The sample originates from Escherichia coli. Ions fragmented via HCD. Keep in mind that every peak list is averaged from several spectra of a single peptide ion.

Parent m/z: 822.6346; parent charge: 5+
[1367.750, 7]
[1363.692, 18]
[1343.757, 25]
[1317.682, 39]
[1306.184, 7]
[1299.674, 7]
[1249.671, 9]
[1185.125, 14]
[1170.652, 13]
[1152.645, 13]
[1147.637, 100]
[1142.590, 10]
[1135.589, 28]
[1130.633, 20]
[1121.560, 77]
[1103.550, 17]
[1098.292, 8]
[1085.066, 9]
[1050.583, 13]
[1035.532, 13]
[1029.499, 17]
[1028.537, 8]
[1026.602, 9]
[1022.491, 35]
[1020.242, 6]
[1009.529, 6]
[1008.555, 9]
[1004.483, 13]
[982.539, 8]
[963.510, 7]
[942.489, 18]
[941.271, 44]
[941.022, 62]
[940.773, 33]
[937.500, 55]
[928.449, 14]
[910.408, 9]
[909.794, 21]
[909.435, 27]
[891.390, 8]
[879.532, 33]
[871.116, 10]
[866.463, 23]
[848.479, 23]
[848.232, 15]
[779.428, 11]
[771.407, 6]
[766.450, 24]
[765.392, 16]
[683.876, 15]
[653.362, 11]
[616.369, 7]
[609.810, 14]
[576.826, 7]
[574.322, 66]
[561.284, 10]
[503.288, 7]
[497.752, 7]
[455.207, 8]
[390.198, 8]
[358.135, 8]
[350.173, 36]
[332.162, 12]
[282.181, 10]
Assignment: KPLANELLFGSLVDGGQ(+0.98)VTVALDKEKNELTYGFQSAQK
Chance of being right: 65%
Also possible: KPLANELLFGSLVDGGQVTVALDKEKN(+0.98)ELTYGFQSAQK, probability 25%
Protein's organism: Escherichia coli
Ions assigned (best match):
282.181	internal PLA
503.288	internal ELLF
576.826	b11-H2O 2+
653.362	b6
765.392	y7
766.450	b7
879.532	b8
909.794	y25 3+
928.449	y8
1009.529	y28 3+
1026.602	b9
1028.537	y29 3+
1029.499	y9
1035.532	y18 2+
1085.066	y19 2+
1135.589	y20 2+
1142.590	y10
1152.645	b11-H2O
1170.652	b11
1185.125	y21 2+